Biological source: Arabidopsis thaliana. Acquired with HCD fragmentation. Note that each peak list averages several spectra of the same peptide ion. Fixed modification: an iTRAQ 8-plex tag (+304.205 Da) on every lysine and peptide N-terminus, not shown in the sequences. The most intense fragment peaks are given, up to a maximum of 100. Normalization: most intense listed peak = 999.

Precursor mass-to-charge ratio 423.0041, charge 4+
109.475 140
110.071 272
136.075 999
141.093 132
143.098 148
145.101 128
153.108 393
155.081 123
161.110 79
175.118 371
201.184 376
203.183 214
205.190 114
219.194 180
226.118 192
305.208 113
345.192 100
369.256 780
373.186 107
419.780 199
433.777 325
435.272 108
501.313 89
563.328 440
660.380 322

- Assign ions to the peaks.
    136.08 imm. Y
  155.08 internal-PG
  175.12 y1
  226.12 internal-PGA
  305.21 cleaved tag
  369.26 b1++
  373.19 internal-PGAF
  433.78 b2++
  435.27 y3
  563.33 y5
  660.38 y6

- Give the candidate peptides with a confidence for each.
  1) KEYPGAFIR (0.99)

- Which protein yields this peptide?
  Ribulose bisphosphate carboxylase small subunit 2B, chloroplastic (RBCS-2B, P10797), residues 147 to 155 (other genes whose proteins hold it: 2).

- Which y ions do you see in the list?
  y1, y3, y5 and y6.

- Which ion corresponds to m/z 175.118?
  It is y1 at m/z 175.118: the last residue (R), charge 1+.